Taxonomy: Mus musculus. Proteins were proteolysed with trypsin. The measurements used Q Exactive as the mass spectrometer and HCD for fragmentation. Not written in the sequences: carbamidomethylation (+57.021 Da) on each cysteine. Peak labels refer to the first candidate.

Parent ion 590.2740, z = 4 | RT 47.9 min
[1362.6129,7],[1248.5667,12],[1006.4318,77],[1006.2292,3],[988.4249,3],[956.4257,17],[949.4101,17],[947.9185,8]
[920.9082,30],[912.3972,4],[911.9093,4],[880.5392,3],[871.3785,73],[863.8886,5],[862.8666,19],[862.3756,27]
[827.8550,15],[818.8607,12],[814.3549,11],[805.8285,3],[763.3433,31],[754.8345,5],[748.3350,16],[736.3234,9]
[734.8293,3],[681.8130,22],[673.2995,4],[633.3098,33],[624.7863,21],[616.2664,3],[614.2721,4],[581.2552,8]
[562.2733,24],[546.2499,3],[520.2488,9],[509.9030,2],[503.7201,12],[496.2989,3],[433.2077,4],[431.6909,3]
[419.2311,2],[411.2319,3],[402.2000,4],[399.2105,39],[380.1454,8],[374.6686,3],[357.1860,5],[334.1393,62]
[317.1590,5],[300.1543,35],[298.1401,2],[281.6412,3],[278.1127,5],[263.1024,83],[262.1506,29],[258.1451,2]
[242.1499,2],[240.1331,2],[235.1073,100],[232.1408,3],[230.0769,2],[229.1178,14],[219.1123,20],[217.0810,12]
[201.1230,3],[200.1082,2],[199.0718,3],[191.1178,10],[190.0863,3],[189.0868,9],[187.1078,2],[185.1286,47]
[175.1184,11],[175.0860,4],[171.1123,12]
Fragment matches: {"175.1184": "y1", "262.1506": "y2", "399.2105": "y3", "200.1082": "y3(2+)", "562.2733": "y4", "281.6412": "y4(2+)", "633.3098": "y5", "317.1590": "y5(2+)", "748.3350": "y6", "374.6686": "y6(2+)", "862.3756": "y7", "431.6909": "y7(2+)", "949.4101": "y8", "1006.4318": "y9", "503.7201": "y9(2+)", "1248.5667": "y10", "624.7863": "y10(2+)", "1362.6129": "y11", "681.8130": "y11(2+)", "763.3433": "y12(2+)", "827.8550": "y13(2+)", "871.3785": "y14(2+)", "581.2552": "y14(3+)", "920.9082": "y15(2+)", "614.2721": "y15(3+)", "956.4257": "y16(2+)", "185.1286": "b2", "300.1543": "b3", "988.4249": "y9-H2O", "616.2664": "y10-NH3(2+)", "673.2995": "y11-NH3(2+)", "754.8345": "y12-NH3(2+)", "818.8607": "y13-H2O(2+)", "862.8666": "y14-NH3(2+)", "911.9093": "y15-H2O(2+)", "912.3972": "y15-NH3(2+)", "947.9185": "y16-NH3(2+)", "171.1123": "int. AV", "187.1078": "int. VS", "189.0868": "int. SE-CO", "191.1178": "int. FA-CO", "199.0718": "int. SE-H2O", "201.1230": "int. LD-CO", "217.0810": "int. SE", "219.1123": "int. FA", "229.1178": "int. LD", "230.0769": "int. ND", "235.1073": "int. AY", "240.1331": "int. AVS-H2O", "258.1451": "int. AVS", "263.1024": "int. DF", "278.1127": "int. YN", "334.1393": "int. DFA", "357.1860": "int. NK(+114.04)", "380.1454": "int. SEY", "433.2077": "int. DFAV", "520.2488": "int. YNK(+114.04)"}
Interpretation: ALDFAVSEYNK(+114.04)GSNDAYHSR (0.99)
Modifications: a diglycine remnant of ubiquitin on K11
Molecular formula: C101H148N30O36
Calculated monoisotopic mass: 2357.0673 Da
Error: -0.2 ppm
Matched intensity: 94%
Backbone bonds with an ion: 18 of 19
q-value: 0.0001
Protein: Cystatin-C (Cst3, P21460)
Position in protein: 46-65
Order not fixed by the main ion series: A1-L2